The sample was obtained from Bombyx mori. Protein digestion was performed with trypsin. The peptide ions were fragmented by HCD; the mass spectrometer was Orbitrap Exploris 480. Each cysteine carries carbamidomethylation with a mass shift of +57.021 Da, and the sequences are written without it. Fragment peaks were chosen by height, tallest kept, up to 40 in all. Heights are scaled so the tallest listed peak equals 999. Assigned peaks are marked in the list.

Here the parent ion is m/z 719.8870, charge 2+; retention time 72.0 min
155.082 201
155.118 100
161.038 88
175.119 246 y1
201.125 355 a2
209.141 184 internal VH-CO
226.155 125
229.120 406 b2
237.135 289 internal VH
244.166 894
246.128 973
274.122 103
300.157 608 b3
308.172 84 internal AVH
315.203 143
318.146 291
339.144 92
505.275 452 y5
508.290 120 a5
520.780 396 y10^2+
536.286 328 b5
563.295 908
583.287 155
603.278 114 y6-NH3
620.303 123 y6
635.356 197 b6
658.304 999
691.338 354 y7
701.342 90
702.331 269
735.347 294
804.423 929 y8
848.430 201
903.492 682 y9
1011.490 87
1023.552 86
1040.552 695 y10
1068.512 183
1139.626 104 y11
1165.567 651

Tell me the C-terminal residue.
Arginine, written R.

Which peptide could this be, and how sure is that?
{"DIAVHVLADGVSSR": "99%"}
Probably co-isolated: CIPGYIGDPYQR, charge 2, m/z 719.85; its peaks: b2 274.122, y4 563.295, y6 735.347, y7 848.430, y8 1011.490, y9 1068.512, y10 1165.567